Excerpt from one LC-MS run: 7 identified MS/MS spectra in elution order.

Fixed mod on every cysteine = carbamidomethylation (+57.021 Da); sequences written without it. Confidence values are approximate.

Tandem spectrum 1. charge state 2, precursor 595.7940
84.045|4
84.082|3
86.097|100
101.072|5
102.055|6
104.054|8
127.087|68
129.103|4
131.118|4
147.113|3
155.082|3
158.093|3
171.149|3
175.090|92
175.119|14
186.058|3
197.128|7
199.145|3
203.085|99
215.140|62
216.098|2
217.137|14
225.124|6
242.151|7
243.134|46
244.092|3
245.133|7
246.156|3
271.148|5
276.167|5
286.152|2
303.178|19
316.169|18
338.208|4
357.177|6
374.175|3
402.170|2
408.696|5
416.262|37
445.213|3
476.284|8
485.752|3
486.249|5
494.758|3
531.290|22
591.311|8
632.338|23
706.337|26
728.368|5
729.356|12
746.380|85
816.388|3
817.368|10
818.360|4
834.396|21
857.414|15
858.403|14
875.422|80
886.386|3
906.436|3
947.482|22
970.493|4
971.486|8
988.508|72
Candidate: AMLENTDLGAR (prob. 99%)
Mods: none; Elemental formula: C48H83N15O18S; Precursor error: -2.2 ppm
Fragment annotation: imm. E-H2O (84.045); imm. L/I (86.097); imm. E (102.055); imm. M (104.054); y(1)-NH3 (158.093); a(2) (175.090); y(1) (175.119); b(2) (203.085); internal LE-CO (215.140); internal NT (216.098); internal ML-CO (217.137); internal LE-H2O (225.124); internal LGA (242.151); internal LE (243.134); internal EN (244.092); internal ML (245.133); y(2) (246.156); y(3)-NH3 (286.152); y(3) (303.178); b(3) (316.169); internal LEN (357.177); internal MLE (374.175); y(4) (416.262); b(4) (445.213); y(9)-H2O++ (485.752); y(9)++ (494.758); y(5) (531.290); y(6) (632.338); y(7)-H2O (728.368); y(7)-NH3 (729.356); y(7) (746.380); y(8)-H2O (857.414); y(8)-NH3 (858.403); y(8) (875.422); y(9)-H2O (970.493); y(9)-NH3 (971.486); y(9) (988.508)

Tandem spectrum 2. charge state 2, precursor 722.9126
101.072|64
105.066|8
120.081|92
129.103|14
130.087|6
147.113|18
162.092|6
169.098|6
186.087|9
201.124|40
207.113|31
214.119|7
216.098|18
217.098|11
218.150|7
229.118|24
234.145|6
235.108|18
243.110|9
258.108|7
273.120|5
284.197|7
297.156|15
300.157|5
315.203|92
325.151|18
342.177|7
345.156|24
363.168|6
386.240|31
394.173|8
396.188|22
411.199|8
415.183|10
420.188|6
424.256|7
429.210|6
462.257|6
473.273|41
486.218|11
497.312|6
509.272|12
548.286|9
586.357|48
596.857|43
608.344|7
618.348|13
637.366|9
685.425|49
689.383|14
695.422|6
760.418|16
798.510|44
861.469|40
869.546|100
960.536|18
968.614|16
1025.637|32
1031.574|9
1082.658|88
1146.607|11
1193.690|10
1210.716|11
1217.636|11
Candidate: FSQGGVALVLSAPAK (prob. 99%)
Mods: none; Elemental formula: C66H109N17O19; Precursor error: +1.4 ppm
Fragment annotation: imm. Q (101.072); imm. F (120.081); y(1)-H2O (129.103); y(1)-NH3 (130.087); y(1) (147.113); internal AP (169.098); internal QG (186.087); y(2)-NH3 (201.124); a(2) (207.113); internal GGV (214.119); internal SQ (216.098); b(2)-H2O (217.098); y(2) (218.150); b(2) (235.108); internal QGG (243.110); internal SQG (273.120); internal VAL (284.197); y(3) (315.203); internal QGGV (342.177); b(3)-H2O (345.156); b(3) (363.168); y(4) (386.240); b(4) (420.188); y(5) (473.273); y(6) (586.357); y(13)-H2O++ (596.857); y(7) (685.425); y(8) (798.510); y(9) (869.546); y(10) (968.614); y(11) (1025.637); y(12) (1082.658); y(13)-NH3 (1193.690); y(13) (1210.716)
Apparently also in the isolation window: DIADAVTAAGVEVSK, charge 2, m/z 723.38; its peaks: b(2) (229.118); y(2) (234.145); b(3) (300.157); b(4) (415.183); y(4) (462.257); b(5) (486.218); y(6) (618.348); y(7) (689.383); y(8) (760.418); y(9) (861.469); y(10) (960.536); y(11) (1031.574); y(12) (1146.607); y(13) (1217.636)

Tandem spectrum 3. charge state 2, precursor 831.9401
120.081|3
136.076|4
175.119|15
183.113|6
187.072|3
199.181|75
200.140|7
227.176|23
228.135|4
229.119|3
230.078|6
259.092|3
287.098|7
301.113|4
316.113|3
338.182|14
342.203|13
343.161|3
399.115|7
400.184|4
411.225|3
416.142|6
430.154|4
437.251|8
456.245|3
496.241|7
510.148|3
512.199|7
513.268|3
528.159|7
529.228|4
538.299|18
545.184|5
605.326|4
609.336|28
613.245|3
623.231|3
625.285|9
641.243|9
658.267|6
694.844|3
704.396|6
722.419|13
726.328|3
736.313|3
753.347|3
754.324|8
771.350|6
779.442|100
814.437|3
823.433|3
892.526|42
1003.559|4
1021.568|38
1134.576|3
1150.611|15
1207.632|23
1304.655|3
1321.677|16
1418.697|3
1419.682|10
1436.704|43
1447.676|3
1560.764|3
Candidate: LIDNGEEIGLATVYR (prob. 99%)
Mods: none; Elemental formula: C73H119N19O25; Precursor error: +1.9 ppm
Fragment annotation: imm. Y (136.076); y(1) (175.119); internal GE (187.072); a(2) (199.181); b(2) (227.176); internal ID (229.119); internal DN (230.078); internal EE (259.092); internal DNG (287.098); internal NGE (301.113); internal GEE (316.113); y(2) (338.182); b(3) (342.203); internal IDN (343.161); internal IDNG (400.184); internal DNGE (416.142); internal NGEE (430.154); y(3) (437.251); b(4) (456.245); b(5)-NH3 (496.241); b(5) (513.268); y(4) (538.299); y(5) (609.336); b(6)-NH3 (625.285); y(6) (722.419); b(7)-H2O (753.347); b(7)-NH3 (754.324); b(7) (771.350); y(7) (779.442); prec-NH3++ (823.433); y(8) (892.526); y(9)-H2O (1003.559); y(9) (1021.568); y(10) (1150.611); y(11) (1207.632); y(12)-NH3 (1304.655); y(12) (1321.677); y(13)-H2O (1418.697); y(13)-NH3 (1419.682); y(13) (1436.704)

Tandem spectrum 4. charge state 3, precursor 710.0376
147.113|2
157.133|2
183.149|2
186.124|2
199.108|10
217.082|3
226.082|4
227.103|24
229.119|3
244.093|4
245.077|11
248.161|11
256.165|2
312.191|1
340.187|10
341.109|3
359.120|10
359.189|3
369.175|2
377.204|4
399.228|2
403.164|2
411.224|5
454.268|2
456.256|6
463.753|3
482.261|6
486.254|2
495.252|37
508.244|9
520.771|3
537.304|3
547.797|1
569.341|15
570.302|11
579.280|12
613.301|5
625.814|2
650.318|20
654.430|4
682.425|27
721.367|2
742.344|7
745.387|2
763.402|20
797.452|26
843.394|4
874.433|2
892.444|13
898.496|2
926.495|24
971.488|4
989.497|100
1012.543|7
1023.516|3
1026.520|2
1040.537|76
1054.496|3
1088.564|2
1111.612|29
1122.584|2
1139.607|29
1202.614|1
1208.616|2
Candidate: RLGELIDENVPEIAAMETK (prob. 99%)
Mods: none; Elemental formula: C91H154N24O32S; Precursor error: +1.3 ppm
Fragment annotation: y(1) (147.113); internal PE-CO (199.108); internal DE-CO (217.082); internal EN-H2O (226.082); internal PE (227.103); internal ID (229.119); internal EN (244.093); internal DE (245.077); y(2) (248.161); internal IAA (256.165); internal PEI (340.187); internal DEN-H2O (341.109); internal DEN (359.120); y(3)-H2O (359.189); y(3) (377.204); b(7)++ (399.228); internal AAME (403.164); internal PEIA (411.224); b(4) (456.256); b(8)++ (463.753); internal PEIAA (482.261); y(9)++ (495.252); y(4) (508.244); b(9)++ (520.771); b(5) (569.341); b(10)++ (570.302); y(5) (579.280); internal PEIAAM (613.301); y(6) (650.318); a(6) (654.430); b(6) (682.425); y(7)-H2O (745.387); y(7) (763.402); b(7) (797.452); y(8)-H2O (874.433); y(8) (892.444); a(8) (898.496); b(8) (926.495); y(9)-H2O (971.488); y(9) (989.497); a(9) (1012.543); b(9)-NH3 (1023.516); b(9) (1040.537); y(10) (1088.564); a(10) (1111.612); b(10)-NH3 (1122.584); b(10) (1139.607); y(11) (1202.614)

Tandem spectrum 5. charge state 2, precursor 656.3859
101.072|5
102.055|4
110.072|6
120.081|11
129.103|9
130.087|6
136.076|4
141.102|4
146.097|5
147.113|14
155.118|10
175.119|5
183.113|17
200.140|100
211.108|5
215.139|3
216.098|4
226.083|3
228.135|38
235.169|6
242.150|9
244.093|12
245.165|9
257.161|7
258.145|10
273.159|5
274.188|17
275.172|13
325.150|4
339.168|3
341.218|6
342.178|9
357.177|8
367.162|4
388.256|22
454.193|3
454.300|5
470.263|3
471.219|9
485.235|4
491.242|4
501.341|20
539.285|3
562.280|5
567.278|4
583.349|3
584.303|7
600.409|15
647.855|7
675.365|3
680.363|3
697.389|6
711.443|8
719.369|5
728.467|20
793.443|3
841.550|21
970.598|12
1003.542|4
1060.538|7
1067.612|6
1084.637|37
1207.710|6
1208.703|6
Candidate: NLNELQVLLQK (prob. 99%)
Mods: none; Elemental formula: C58H102N16O18; Precursor error: +1.1 ppm
Fragment annotation: imm. Q (101.072); imm. E (102.055); y(1)-H2O (129.103); y(1)-NH3 (130.087); y(1) (147.113); a(2) (200.140); b(2)-NH3 (211.108); internal NE-CO (216.098); internal NE-H2O (226.083); b(2) (228.135); internal LQ (242.150); internal NE (244.093); y(2)-H2O (257.161); y(2)-NH3 (258.145); y(2) (275.172); b(3)-NH3 (325.150); internal LNE-H2O (339.168); internal LQV (341.218); b(3) (342.178); internal LNE (357.177); y(3) (388.256); b(4)-NH3 (454.193); internal LQVL (454.300); internal LNEL (470.263); b(4) (471.219); internal NELQ (485.235); y(4) (501.341); b(5)-NH3 (567.278); b(5) (584.303); y(5) (600.409); y(6)-NH3 (711.443); y(6) (728.467); y(7) (841.550); y(8) (970.598); y(9)-NH3 (1067.612); y(9) (1084.637)

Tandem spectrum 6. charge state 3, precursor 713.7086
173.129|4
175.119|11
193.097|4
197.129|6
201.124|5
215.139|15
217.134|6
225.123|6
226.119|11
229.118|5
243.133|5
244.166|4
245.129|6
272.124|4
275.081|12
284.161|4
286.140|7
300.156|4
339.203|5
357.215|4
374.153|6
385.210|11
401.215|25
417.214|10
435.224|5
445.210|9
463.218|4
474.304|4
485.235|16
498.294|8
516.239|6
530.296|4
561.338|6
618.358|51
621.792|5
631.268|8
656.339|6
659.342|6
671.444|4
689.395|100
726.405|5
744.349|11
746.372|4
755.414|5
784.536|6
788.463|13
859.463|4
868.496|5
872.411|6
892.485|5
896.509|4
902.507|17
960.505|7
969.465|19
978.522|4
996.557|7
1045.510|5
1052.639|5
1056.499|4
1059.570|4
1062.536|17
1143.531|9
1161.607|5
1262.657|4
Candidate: ELGYLTSLTVCNVAGSSLVR (prob. 99%)
Mods: only the fixed ones; Elemental formula: C92H155N25O31S; Precursor error: -0.1 ppm
Fragment annotation: internal SL-CO (173.129); y(1) (175.119); internal SL (201.124); a(2) (215.139); b(2)-H2O (225.123); b(2) (243.133); internal CN (275.081); b(3) (300.156); internal VCN (374.153); a(4) (435.224); b(4)-H2O (445.210); b(4) (463.218); y(4) (474.304); y(5) (561.338); y(6) (618.358); b(6)-H2O (659.342); y(7) (689.395); b(7)-H2O (746.372); y(8) (788.463); b(8)-H2O (859.463); y(9) (902.507); b(9)-H2O (960.505); b(9) (978.522); y(10)-NH3 (1045.510); b(10)-H2O (1059.570); y(10) (1062.536); y(11) (1161.607); y(12) (1262.657)

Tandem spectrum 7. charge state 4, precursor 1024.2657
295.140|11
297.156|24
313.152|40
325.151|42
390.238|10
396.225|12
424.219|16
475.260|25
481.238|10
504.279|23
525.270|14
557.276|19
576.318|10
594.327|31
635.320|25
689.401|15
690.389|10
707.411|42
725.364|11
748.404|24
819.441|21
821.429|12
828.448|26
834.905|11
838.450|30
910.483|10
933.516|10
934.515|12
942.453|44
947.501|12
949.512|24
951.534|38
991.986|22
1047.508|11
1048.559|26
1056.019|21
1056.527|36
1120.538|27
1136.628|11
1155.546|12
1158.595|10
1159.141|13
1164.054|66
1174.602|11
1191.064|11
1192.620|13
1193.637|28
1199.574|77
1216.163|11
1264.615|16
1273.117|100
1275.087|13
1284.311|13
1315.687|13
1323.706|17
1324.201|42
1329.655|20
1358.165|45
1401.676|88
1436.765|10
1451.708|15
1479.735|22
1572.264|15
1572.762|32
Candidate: IMPNTPALIGQGVSGLFASEQVSQSDRDFTQALMNSVGK (prob. 99%)
Mods: none; Elemental formula: C176H285N49O59S2; Precursor error: +2.2 ppm
Fragment annotation: internal PNT-H2O (295.140); internal PNT (313.152); y(4) (390.238); internal PNTPA (481.238); y(5) (504.279); b(5) (557.276); internal PNTPAL (594.327); y(6) (635.320); b(7) (725.364); y(7) (748.404); y(8) (819.441); b(8)-NH3 (821.429); y(15)++ (834.905); b(8) (838.450); b(9)-H2O (933.516); b(9)-NH3 (934.515); y(17)++ (942.453); y(9) (947.501); b(9) (951.534); y(18)++ (991.986); y(19)-NH3++ (1047.508); y(10) (1048.559); y(19)++ (1056.019); y(19)++ isotope (1056.527); y(20)++ (1120.538); b(11) (1136.628); y(21)-NH3++ (1155.546); y(21)++ (1164.054); y(22)-NH3++ (1191.064); b(12) (1193.637); y(22)++ (1199.574); y(23)++ (1273.117); y(24)++ (1329.655); y(25)++ (1358.165); y(26)++ (1401.676); b(15) (1436.765); y(28)++ (1479.735); y(30)++ (1572.264); y(30)++ isotope (1572.762)

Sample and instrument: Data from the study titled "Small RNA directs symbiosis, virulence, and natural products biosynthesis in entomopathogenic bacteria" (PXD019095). The sample originates from Photorhabdus laumondii. Cleavage enzyme: trypsin. Spectra were acquired on Q Exactive.